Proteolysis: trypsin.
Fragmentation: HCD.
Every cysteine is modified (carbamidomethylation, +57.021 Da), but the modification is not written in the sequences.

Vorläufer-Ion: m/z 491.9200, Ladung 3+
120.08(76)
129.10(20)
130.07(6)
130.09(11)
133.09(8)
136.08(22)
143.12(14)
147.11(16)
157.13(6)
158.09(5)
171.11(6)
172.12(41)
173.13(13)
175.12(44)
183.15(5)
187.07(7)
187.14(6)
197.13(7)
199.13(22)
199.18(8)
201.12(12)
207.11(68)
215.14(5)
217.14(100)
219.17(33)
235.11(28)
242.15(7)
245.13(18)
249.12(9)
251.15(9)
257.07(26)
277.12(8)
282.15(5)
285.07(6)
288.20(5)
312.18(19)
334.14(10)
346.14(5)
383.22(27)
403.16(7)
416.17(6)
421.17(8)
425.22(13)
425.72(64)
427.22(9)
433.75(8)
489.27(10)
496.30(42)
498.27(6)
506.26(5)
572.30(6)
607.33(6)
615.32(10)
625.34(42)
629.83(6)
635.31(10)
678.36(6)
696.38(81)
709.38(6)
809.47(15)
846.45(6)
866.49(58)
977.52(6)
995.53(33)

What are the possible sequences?
MLSFQ[Deamidated]GLAELAHR
Chance of being right: 99%

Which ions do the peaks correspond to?
| m/z | ion |
|---|---|
| 120.08 | imm(F) |
| 143.12 | GL-CO internal |
| 158.09 | y1-NH3 |
| 171.11 | GL internal |
| 173.13 | LS-CO internal |
| 175.12 | y1 |
| 187.07 | Q[Deamidated]G internal |
| 201.12 | LS internal |
| 207.11 | SF-CO internal |
| 217.14 | a2 |
| 235.11 | SF internal |
| 242.15 | GLA internal |
| 245.13 | b2 |
| 249.12 | FQ[Deamidated]-CO internal |
| 277.12 | FQ[Deamidated] internal |
| 312.18 | y2 |
| 334.14 | FQ[Deamidated]G internal |
| 383.22 | y3 |
| 421.17 | SFQ[Deamidated]G internal |
| 433.75 | y8(2+) |
| 489.27 | y9-H2O(2+) |
| 496.30 | y4 |
| 498.27 | y9(2+) |
| 607.33 | y5-H2O |
| 615.32 | y11(2+) |
| 625.34 | y5 |
| 696.38 | y6 |
| 809.47 | y7 |
| 866.49 | y8 |
| 977.52 | y9-H2O |
| 995.53 | y9 |

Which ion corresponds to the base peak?
m/z 217.14, ion a2, the first 2 residues (ML), charge 1+, minus CO.